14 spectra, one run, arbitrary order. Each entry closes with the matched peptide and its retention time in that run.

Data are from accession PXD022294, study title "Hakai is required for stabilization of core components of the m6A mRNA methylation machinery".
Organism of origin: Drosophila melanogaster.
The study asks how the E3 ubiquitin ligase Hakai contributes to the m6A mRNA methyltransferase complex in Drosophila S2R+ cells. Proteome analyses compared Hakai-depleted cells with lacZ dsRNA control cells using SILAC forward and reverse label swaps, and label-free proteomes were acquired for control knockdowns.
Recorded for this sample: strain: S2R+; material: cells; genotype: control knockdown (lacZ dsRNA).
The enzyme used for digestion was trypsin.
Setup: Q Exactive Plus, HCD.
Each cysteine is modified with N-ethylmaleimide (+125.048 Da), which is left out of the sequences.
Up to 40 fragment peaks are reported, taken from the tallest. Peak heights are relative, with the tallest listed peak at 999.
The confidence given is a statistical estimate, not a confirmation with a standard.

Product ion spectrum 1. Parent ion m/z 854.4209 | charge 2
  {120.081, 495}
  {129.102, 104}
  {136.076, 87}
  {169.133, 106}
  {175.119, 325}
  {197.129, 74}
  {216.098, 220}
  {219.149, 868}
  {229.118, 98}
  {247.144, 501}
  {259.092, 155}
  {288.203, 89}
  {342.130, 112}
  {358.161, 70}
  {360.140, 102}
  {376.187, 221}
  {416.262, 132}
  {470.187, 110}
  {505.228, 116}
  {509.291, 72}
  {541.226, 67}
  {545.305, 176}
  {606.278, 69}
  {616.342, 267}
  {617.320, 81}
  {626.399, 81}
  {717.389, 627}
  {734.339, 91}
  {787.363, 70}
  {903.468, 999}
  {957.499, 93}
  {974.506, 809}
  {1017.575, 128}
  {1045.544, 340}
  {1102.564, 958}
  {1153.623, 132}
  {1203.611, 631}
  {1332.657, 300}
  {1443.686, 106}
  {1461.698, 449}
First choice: FVEETGAAWTAEQLR
Confidence: very high
Explained peaks: 175.119: y1 | 288.203: y2 | 416.262: y3 | 545.305: y4 | 616.342: y5 | 717.389: y6 | 903.468: y7 | 974.506: y8 | 1045.544: y9 | 1102.564: y10 | 1203.611: y11 | 1332.657: y12 | 1461.698: y13 | 247.144: b2 | 376.187: b3 | 505.228: b4 | 606.278: b5 | 734.339: b7 | 1443.686: y13-H2O | 787.363: b8-H2O | 219.149: a2 | 229.118: internal-VE | 259.092: internal-EE | 342.130: internal-EET-H2O | 358.161: internal-VEE | 360.140: internal-EET | 120.081: immonium F
tR = 137.1 min

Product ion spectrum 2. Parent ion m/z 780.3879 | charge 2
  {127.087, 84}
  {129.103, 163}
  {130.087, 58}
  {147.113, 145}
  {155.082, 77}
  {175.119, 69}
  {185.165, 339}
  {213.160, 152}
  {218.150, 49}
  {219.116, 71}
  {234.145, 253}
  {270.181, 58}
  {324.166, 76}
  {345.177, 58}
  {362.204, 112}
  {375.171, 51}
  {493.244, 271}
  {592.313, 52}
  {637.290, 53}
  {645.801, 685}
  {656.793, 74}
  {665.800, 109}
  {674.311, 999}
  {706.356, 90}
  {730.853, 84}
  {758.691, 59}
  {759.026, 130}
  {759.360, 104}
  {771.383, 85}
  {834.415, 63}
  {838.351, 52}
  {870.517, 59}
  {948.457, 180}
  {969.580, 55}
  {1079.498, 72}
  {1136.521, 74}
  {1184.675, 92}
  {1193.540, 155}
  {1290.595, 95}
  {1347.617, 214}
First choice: VIGPGGMNQNVMQSK
Confidence: very high
Explained peaks: 147.113: y1 | 234.145: y2 | 362.204: y3 | 493.244: y4 | 592.313: y5 | 706.356: y6 | 834.415: y7 | 948.457: y8 | 1079.498: y9 | 1136.521: y10 | 1193.540: y11 | 1290.595: y12 | 645.801: y12^2 | 1347.617: y13 | 674.311: y13^2 | 730.853: y14^2 | 213.160: b2 | 270.181: b3 | 129.103: y1-H2O | 130.087: y1-NH3 | 345.177: y3-NH3 | 637.290: y12-NH3^2 | 665.800: y13-NH3^2 | 185.165: a2 | 771.383: precursor-H2O^2 | 127.087: internal-GP-CO | 155.082: internal-GP
tR = 96.4 min

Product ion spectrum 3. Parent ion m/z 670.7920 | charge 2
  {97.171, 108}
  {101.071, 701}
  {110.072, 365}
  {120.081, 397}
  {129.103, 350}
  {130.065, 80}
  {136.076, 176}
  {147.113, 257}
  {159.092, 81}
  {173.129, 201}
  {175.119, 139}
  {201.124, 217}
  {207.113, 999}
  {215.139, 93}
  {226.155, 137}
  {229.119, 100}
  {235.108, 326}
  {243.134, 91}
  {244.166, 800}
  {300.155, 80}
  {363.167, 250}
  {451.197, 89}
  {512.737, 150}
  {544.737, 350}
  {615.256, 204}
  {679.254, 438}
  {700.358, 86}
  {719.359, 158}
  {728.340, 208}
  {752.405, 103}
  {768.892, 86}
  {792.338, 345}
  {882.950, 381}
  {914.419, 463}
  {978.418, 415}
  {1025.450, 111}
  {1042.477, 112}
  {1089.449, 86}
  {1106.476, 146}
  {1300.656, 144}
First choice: SFQWLCEM[Oxidation]R
Confidence: very high
Explained peaks: 175.119: y1 | 451.197: y3 | 679.254: y4 | 792.338: y5 | 978.418: y6 | 1106.476: y7 | 235.108: b2 | 363.167: b3 | 615.256: y4-CH4SO | 728.340: y5-CH4SO | 914.419: y6-CH4SO | 1042.477: y7-CH4SO | 1089.449: y7-NH3 | 544.737: y7-H2O^2 | 207.113: a2 | 101.071: immonium Q | 120.081: immonium F | 159.092: immonium W
tR = 163.2 min

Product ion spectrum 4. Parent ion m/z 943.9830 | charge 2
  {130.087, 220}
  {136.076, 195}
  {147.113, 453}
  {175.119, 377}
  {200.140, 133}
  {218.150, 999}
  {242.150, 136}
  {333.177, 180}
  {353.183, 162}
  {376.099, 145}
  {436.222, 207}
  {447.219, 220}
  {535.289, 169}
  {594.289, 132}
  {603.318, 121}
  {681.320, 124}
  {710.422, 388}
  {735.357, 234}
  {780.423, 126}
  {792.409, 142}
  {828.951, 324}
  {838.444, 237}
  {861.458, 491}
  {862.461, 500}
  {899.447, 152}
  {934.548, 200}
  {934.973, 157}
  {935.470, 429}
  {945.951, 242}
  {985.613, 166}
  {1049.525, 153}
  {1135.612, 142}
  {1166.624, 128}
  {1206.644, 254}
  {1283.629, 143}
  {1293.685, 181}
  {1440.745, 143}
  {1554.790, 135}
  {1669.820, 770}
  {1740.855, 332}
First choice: [Gln->pyro-Glu]-QLQTVERPSLASFNDAK
Confidence: very high
Explained peaks: 147.113: y1 | 218.150: y2 | 333.177: y3 | 447.219: y4 | 594.289: y5 | 681.320: y6 | 1049.525: y10 | 603.318: y11^2 | 353.183: b3 | 838.444: b7 | 1135.612: b10 | 1206.644: b11 | 1293.685: b12 | 1440.745: b13 | 1554.790: b14 | 1669.820: b15 | 1740.855: b16 | 130.087: y1-NH3 | 200.140: y2-H2O | 436.222: b4-H2O | 535.289: b5-H2O | 934.973: precursor-H2O^2 | 935.470: precursor-NH3^2 | 242.150: internal-LQ
tR = 149.2 min

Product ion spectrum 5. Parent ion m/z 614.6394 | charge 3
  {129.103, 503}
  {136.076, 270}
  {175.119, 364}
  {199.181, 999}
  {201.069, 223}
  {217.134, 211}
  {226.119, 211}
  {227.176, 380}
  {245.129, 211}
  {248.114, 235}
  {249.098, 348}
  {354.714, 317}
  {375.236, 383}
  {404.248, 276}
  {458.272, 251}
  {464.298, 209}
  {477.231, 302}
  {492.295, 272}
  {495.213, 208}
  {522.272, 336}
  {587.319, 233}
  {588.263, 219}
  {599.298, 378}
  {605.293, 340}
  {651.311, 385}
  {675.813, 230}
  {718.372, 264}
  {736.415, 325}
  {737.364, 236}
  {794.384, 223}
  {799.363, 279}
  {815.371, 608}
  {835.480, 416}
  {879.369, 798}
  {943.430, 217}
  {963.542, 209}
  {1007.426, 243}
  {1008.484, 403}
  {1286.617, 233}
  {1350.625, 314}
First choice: LLQHPFVQCEM[Oxidation]SLR
Confidence: very high
Explained peaks: 175.119: y1 | 375.236: y3 | 522.272: y4 | 651.311: y5 | 879.369: y6 | 1007.426: y7 | 1350.625: y10 | 675.813: y10^2 | 227.176: b2 | 492.295: b4 | 736.415: b6 | 835.480: b7 | 963.542: b8 | 458.272: y4-CH4SO | 587.319: y5-CH4SO | 815.371: y6-CH4SO | 943.430: y7-CH4SO | 495.213: y7-H2O^2 | 1286.617: y10-CH4SO | 799.363: y12-H2O^2 | 199.181: a2 | 464.298: a4 | 217.134: internal-PF-CO | 245.129: internal-PF
tR = 133.3 min

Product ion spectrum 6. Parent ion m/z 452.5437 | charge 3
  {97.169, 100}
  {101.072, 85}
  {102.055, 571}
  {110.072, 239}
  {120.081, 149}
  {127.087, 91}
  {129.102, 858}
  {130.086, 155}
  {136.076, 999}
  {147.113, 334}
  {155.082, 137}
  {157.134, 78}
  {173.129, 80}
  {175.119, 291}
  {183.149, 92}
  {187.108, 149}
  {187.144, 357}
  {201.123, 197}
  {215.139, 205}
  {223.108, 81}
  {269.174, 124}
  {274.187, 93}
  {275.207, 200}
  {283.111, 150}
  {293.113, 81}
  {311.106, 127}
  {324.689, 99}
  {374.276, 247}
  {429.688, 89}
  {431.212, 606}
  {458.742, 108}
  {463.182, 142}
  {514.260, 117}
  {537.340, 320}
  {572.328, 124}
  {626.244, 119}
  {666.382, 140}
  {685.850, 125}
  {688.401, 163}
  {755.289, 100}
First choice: M[Oxidation]YESYEYVKK
Confidence: very high
Explained peaks: 147.113: y1 | 275.207: y2 | 374.276: y3 | 537.340: y4 | 269.174: y4^2 | 666.382: y5 | 458.742: y7^2 | 311.106: b2 | 129.102: y1-H2O | 130.086: y1-NH3 | 324.689: y5-H2O^2 | 514.260: y8-H2O^2 | 463.182: b4-CH4SO | 626.244: b5-CH4SO | 755.289: b6-CH4SO | 283.111: a2 | 431.212: precursor-CH4SO^3 | 102.055: immonium E | 136.076: immonium Y
tR = 60.6 min

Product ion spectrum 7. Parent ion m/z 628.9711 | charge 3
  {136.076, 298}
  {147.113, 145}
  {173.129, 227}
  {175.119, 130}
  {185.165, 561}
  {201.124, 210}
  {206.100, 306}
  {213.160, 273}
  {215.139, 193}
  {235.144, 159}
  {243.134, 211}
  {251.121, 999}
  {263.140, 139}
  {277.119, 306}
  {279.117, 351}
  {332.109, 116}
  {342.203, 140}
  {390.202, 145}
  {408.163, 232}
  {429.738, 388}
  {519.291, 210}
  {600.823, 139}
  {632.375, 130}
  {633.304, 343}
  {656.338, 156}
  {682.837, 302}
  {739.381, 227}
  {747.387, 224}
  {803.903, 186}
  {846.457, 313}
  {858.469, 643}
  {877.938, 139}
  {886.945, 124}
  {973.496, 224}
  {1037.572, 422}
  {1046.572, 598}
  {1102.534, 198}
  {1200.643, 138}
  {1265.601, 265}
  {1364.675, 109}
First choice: MFEIVYEDPETQQKK
Confidence: very high
Explained peaks: 147.113: y1 | 632.375: y5 | 858.469: y7 | 429.738: y7^2 | 973.496: y8 | 1102.534: y9 | 1265.601: y10 | 633.304: y10^2 | 1364.675: y11 | 682.837: y11^2 | 739.381: y12^2 | 803.903: y13^2 | 279.117: b2 | 408.163: b3 | 251.121: a2 | 185.165: internal-IV-CO | 213.160: internal-IV | 215.139: internal-EI-CO | 235.144: internal-VY-CO | 243.134: internal-EI | 263.140: internal-VY | 277.119: internal-FE | 342.203: internal-EIV | 390.202: internal-FEI | 136.076: immonium Y
tR = 127.2 min

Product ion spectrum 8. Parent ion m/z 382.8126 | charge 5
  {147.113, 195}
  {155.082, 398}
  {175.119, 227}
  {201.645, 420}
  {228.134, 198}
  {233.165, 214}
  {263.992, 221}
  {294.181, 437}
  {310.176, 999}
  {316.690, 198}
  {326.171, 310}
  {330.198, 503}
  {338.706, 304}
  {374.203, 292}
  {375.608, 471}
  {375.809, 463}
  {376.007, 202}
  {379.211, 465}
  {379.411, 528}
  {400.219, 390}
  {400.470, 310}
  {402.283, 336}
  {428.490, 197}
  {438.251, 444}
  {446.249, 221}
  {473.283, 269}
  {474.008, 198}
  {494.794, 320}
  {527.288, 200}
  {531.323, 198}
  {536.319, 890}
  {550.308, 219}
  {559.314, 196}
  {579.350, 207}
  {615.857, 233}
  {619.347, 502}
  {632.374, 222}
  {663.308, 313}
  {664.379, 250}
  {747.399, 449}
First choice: QAIHTELELKDTEVRK
Confidence: very high
Explained peaks: 147.113: y1 | 402.283: y3 | 201.645: y3^2 | 531.323: y4 | 632.374: y5 | 316.690: y5^2 | 747.399: y6 | 374.203: y6^2 | 438.251: y7^2 | 494.794: y8^2 | 330.198: y8^3 | 559.314: y9^2 | 615.857: y10^2 | 550.308: y9-H2O^2 | 663.308: b6-NH3 | 379.211: precursor-H2O^5 | 379.411: precursor-NH3^5
tR = 78.0 min

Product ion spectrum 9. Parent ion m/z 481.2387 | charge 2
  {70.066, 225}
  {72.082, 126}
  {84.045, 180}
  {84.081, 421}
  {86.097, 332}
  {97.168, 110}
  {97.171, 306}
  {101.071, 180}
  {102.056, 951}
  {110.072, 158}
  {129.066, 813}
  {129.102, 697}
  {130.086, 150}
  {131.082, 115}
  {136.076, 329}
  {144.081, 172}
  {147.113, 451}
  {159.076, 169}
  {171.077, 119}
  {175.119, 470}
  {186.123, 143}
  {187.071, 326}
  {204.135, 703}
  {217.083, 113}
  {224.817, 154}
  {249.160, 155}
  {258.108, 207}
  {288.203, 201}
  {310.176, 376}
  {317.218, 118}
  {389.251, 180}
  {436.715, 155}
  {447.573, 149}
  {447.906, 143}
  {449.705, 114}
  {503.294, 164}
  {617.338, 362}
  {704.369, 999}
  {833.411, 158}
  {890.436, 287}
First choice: AGESNNTLR
Confidence: very high
Explained peaks: 175.119: y1 | 288.203: y2 | 389.251: y3 | 503.294: y4 | 617.338: y5 | 704.369: y6 | 833.411: y7 | 890.436: y8 | 129.066: b2 | 258.108: b3 | 436.715: y8-H2O^2 | 101.071: a2 | 84.045: immonium E-H2O | 86.097: immonium L/I | 102.056: immonium E
tR = 17.4 min

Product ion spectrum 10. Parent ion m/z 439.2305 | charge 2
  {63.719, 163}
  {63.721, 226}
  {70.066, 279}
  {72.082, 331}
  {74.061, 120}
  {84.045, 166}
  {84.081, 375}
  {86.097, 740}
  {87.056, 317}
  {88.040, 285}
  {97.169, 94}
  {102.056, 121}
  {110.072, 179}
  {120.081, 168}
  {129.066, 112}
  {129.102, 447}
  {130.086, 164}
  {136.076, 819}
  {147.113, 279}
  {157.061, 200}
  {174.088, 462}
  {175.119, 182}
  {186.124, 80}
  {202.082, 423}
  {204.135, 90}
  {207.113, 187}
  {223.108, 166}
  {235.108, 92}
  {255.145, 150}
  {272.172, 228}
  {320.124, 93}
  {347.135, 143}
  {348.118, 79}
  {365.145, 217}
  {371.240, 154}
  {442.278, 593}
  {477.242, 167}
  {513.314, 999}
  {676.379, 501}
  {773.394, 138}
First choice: NSYAAVPR
Confidence: very high
Explained peaks: 175.119: y1 | 272.172: y2 | 371.240: y3 | 442.278: y4 | 513.314: y5 | 676.379: y6 | 202.082: b2 | 365.145: b3 | 255.145: y2-NH3 | 347.135: b3-H2O | 348.118: b3-NH3 | 87.056: a1 | 174.088: a2 | 207.113: internal-YA-CO | 235.108: internal-YA | 70.066: immonium P | 72.082: immonium V | 136.076: immonium Y
tR = 49.7 min

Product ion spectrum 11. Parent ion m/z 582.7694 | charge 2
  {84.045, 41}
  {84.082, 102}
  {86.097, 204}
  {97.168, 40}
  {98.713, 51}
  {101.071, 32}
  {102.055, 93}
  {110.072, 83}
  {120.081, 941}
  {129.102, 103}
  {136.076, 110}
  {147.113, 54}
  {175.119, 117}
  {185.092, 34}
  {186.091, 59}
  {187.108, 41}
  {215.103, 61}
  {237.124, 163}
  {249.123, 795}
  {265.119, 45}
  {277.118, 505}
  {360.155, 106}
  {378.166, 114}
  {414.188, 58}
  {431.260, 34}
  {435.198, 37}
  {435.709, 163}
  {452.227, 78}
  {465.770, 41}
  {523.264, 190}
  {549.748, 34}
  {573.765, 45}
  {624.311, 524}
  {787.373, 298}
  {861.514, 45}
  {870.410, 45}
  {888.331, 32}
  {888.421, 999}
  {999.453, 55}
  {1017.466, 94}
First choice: FETYTANYR
Confidence: very high
Explained peaks: 175.119: y1 | 452.227: y3 | 523.264: y4 | 624.311: y5 | 787.373: y6 | 888.421: y7 | 1017.466: y8 | 277.118: b2 | 378.166: b3 | 435.198: y3-NH3 | 870.410: y7-H2O | 435.709: y7-H2O^2 | 999.453: y8-H2O | 360.155: b3-H2O | 249.123: a2 | 573.765: precursor-H2O^2 | 237.124: internal-TY-CO | 265.119: internal-TY | 84.045: immonium E-H2O | 102.055: immonium E | 120.081: immonium F | 136.076: immonium Y
tR = 80.7 min

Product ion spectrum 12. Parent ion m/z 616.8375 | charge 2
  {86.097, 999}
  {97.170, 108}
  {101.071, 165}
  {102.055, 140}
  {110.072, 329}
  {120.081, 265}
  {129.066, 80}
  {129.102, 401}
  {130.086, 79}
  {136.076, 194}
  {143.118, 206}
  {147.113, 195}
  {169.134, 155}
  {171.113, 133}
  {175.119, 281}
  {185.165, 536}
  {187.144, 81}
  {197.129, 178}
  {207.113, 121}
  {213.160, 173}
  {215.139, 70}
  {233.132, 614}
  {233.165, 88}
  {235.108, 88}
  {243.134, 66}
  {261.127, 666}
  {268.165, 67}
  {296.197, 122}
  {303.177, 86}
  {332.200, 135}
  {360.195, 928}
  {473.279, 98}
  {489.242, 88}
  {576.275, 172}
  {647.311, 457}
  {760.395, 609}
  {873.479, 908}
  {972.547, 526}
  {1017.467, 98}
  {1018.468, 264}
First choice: M[Oxidation]LVILASGEQR
Confidence: very high
Explained peaks: 175.119: y1 | 303.177: y2 | 489.242: y4 | 576.275: y5 | 647.311: y6 | 760.395: y7 | 873.479: y8 | 972.547: y9 | 261.127: b2 | 360.195: b3 | 473.279: b4 | 197.129: b2-CH4SO | 296.197: b3-CH4SO | 233.132: a2 | 332.200: a3 | 185.165: internal-LV-CO | 213.160: internal-LV | 86.097: immonium L/I | 101.071: immonium Q | 102.055: immonium E
tR = 104.9 min

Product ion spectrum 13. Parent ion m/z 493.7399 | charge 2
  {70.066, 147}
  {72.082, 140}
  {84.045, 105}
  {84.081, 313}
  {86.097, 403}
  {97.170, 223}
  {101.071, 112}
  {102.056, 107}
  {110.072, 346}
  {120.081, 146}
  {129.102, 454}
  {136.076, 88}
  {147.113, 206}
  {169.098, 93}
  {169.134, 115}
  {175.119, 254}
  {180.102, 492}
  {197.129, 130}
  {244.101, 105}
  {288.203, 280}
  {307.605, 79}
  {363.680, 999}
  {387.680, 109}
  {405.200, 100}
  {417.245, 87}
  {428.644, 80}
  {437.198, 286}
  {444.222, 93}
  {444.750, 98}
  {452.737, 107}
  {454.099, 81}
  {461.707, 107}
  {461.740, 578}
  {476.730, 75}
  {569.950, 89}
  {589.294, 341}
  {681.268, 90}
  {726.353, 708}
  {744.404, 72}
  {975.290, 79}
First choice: LM[Oxidation]HGDELR
Confidence: very high
Explained peaks: 175.119: y1 | 288.203: y2 | 417.245: y3 | 589.294: y5 | 726.353: y6 | 363.680: y6^2 | 437.198: y7^2 | 405.200: y7-CH4SO^2 | 197.129: b2-CH4SO | 681.268: b6-H2O | 461.740: precursor-CH4SO^2 | 84.045: immonium E-H2O | 86.097: immonium L/I | 102.056: immonium E | 110.072: immonium H
tR = 25.4 min

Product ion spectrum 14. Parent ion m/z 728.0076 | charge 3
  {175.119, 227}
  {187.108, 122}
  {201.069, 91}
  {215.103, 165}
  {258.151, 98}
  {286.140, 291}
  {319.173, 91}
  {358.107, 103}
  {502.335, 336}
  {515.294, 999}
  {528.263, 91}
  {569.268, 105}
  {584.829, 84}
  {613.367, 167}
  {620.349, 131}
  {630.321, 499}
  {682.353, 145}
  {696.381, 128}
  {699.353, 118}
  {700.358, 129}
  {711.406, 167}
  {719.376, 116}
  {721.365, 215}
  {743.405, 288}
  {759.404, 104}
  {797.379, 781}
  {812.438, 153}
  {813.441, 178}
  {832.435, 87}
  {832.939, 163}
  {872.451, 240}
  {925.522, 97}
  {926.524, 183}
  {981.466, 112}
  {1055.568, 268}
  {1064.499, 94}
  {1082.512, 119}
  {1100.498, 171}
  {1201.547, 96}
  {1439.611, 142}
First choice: GRPEEIDPSTCEIDPVSGR
Confidence: very high
Explained peaks: 175.119: y1 | 319.173: y3 | 515.294: y5 | 258.151: y5^2 | 630.321: y6 | 743.405: y7 | 872.451: y8 | 1100.498: y9 | 1201.547: y10 | 569.268: b5 | 682.353: b6 | 797.379: b7 | 981.466: b9 | 1082.512: b10 | 1439.611: b12 | 1064.499: b10-H2O | 187.108: internal-VS | 286.140: internal-PST | 358.107: internal-CE
tR = 130.8 min